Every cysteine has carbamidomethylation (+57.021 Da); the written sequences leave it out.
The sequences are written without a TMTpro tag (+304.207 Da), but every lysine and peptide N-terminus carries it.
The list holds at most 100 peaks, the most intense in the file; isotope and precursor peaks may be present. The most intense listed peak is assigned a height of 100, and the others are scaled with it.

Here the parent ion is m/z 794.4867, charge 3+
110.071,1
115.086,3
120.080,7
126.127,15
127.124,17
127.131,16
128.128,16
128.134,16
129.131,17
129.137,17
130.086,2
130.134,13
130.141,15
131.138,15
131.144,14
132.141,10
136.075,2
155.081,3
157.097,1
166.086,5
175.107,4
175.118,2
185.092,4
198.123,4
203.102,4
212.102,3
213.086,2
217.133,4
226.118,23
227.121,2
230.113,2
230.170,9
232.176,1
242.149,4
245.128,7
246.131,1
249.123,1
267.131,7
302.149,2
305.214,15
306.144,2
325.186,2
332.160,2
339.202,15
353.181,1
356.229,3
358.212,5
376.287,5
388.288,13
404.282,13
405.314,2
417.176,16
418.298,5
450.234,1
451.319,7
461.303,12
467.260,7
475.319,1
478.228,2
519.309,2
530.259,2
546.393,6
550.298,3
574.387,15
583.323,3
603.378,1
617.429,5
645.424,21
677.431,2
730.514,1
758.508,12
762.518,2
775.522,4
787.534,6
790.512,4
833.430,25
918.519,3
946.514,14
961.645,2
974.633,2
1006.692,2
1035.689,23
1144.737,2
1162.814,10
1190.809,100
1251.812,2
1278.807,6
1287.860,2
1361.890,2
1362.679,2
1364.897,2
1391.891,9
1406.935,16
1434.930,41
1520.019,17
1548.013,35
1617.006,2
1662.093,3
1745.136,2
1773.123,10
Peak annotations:
* 166.086 = y1+
* 267.131 = y2+
* 404.282 = b1+
* 461.303 = b2+
* 574.387 = b3+
* 645.424 = b4+
* 758.508 = b5+
* 1190.809 = b6+
* 1287.860 = b7+
* 1434.930 = b8+
* 1548.013 = b9+
* 1773.123 = b11+
* 249.123 = y2-H2O+
* 478.228 = y4-H2O+
* 376.287 = a1+
* 546.393 = a3+
* 617.429 = a4+
* 730.514 = a5+
* 1162.814 = a6+
* 1406.935 = a8+
* 1520.019 = a9+
* 1745.136 = a11+
* 175.107 = int TT-CO
* 185.092 = int TT-H2O
* 198.123 = int PQ-CO
* 203.102 = int TT
* 212.102 = int QT-H2O
* 217.133 = int PF-CO
* 226.118 = int PQ
* 230.113 = int QT
* 242.149 = int QL
* 245.128 = int PF
* 339.202 = int LPQ
* 358.212 = int PFL
* 467.260 = int PQLQ
* 583.323 = int PFLPQ
* 677.431 = int KPF
* 790.512 = int LKPF
* 120.080 = F immonium
* 305.214 = cleaved tag
* 126.127 = tag reporter
* 127.124 = tag reporter
* 127.131 = tag reporter
* 128.128 = tag reporter
* 128.134 = tag reporter
* 129.131 = tag reporter
* 129.137 = tag reporter
* 130.134 = tag reporter
* 130.141 = tag reporter
* 131.138 = tag reporter
* 131.144 = tag reporter
* 132.141 = tag reporter
* 227.121 = int PQ isotope
* 246.131 = int PF isotope
Proposed peptide: VGIALKPFLPQLQTTF
ID confidence: secure
Other possibilities: -
Modifications: only the fixed ones
Elemental formula: C102[13C]14H187N21[15N]4O27
Calculated mass: 2380.4379 Da
Precursor error: +0.1 ppm
Share of listed intensity explained: 76%
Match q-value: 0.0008
Protein: Stalled ribosome sensor GCN1 (Gcn1, E9PVA8)
Location: 2337-2352
Observed mass: 2380.438 Da

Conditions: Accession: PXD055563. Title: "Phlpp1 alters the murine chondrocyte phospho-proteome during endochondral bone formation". The sample originates from Mus musculus. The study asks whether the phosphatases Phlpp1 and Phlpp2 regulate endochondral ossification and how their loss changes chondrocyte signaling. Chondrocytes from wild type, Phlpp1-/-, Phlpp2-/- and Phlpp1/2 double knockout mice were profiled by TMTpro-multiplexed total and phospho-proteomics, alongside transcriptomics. Sample details: material: chondrocytes; extract: total protein (unenriched); fraction: 09. The digesting enzyme was trypsin. Instrument used: Orbitrap Fusion Lumos.